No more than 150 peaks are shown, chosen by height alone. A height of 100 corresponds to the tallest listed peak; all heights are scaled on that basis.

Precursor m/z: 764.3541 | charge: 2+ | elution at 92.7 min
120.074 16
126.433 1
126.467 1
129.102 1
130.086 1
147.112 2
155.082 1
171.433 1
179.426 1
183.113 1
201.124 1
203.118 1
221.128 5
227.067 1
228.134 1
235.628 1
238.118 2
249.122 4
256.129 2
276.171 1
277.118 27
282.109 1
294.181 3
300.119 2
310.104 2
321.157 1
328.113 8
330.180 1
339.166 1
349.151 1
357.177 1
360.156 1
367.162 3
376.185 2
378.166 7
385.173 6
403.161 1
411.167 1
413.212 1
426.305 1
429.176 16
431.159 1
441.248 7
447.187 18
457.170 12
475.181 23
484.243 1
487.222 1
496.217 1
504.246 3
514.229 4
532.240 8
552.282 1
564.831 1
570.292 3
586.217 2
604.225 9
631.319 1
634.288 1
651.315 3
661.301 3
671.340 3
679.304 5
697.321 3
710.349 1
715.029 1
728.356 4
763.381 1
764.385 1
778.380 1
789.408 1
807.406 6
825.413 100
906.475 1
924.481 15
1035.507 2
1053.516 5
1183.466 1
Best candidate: [-18.0106]-EDTFEVPGTEFFK - favoured
Precursor neutral mass: 1526.694 Da
Assignments: y1-H2O (129.102) | y1-NH3 (130.086) | y1 (147.112) | internal PG (155.082) | internal TF-CO (221.128) | b2 (227.067) | internal PGT-H2O (238.118) | internal TF (249.122) | internal PGT (256.129) | y2-H2O (276.171) | internal FE (277.118) | y2 (294.181) | a3 (300.119) | b3-H2O (310.104) | b3 (328.113) | internal TFE-H2O (360.156) | internal FEV (376.185) | internal TFE (378.166) | internal PGTE (385.173) | y7^2 (413.212) | y3 (441.248) | a4 (447.187) | b4-H2O (457.170) | b4 (475.181) | internal PGTEF (532.240) | y4-H2O (552.282) | y4 (570.292) | b5-H2O (586.217) | b5 (604.225) | y5 (671.340) | internal PGTEFF (679.304) | y6-H2O (710.349) | y6 (728.356) | y7-H2O (807.406) | y7 (825.413) | y8-H2O (906.475) | y8 (924.481) | y9-H2O (1035.507) | y9 (1053.516)

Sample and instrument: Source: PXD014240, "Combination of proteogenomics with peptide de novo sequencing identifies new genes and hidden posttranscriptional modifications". Sample origin: Sordaria macrospora. Conditions of this sample: strain: R19027 (wild type); genotype: wild type; genome: PRJNA391581; material: mycelium; time: 7 days; medium: BMM liquid medium; method: trypsin digestion, pH 8. Proteins were digested with trypsin.